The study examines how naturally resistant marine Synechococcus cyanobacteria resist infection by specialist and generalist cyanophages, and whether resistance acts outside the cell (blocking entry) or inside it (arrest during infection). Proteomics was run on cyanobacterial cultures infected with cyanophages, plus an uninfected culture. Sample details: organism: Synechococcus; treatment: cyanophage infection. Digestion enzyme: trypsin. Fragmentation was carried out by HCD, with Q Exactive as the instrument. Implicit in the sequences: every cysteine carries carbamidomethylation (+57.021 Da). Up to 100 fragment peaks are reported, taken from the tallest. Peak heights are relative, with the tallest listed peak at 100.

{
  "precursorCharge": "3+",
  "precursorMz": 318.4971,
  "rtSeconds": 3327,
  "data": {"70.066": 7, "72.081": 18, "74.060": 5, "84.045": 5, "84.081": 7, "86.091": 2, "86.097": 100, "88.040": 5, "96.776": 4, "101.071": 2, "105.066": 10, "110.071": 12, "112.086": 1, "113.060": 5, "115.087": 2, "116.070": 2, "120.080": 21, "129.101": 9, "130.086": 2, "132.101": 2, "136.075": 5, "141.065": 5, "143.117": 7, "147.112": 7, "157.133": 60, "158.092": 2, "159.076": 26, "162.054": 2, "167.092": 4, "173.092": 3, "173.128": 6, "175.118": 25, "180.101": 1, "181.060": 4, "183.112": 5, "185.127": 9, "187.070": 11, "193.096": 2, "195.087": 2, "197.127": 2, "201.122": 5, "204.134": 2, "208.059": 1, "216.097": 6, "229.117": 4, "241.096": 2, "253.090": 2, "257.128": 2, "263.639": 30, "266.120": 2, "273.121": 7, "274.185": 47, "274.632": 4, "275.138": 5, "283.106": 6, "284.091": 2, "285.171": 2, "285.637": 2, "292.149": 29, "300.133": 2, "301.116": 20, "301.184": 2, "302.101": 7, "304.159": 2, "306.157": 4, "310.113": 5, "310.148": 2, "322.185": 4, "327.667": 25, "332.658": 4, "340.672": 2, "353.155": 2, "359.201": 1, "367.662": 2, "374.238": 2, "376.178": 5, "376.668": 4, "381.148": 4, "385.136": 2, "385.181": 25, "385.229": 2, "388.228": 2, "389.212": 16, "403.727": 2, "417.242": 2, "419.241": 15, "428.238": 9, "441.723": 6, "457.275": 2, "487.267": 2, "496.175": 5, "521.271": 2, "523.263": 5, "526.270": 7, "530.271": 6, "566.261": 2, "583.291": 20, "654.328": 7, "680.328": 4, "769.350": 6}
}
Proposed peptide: ALDAGHDVR (confidence 99%)
Mods: none
Chemical formula: C39H64N14O14
Explained intensity: 64%
Bonds covered: 8 of 8
Fragment assignments: {"immonium L/I": 86.10, "a2": 157.13, "y2": 274.19, "y4++": 263.64, "y5++": 292.15, "internal DA-CO": 159.08, "y7++": 385.18, "y6++": 327.67, "y1": 175.12, "y5": 583.29, "immonium V": 72.08, "y3": 389.21, "immonium H": 110.07, "internal DA": 187.07, "b2": 185.13, "y4": 526.27, "y6": 654.33, "y7": 769.35, "y8++": 441.72, "internal GHD": 310.11, "immonium D": 88.04, "internal LD-CO": 201.12, "y7-H2O++": 376.18, "internal LD": 229.12, "internal GH-CO": 167.09, "y7-NH3++": 376.67, "internal DAGH": 381.15, "internal GH": 195.09, "y1-NH3": 158.09, "y5-NH3": 566.26, "internal HD": 253.09, "immonium R-NH3": 112.09}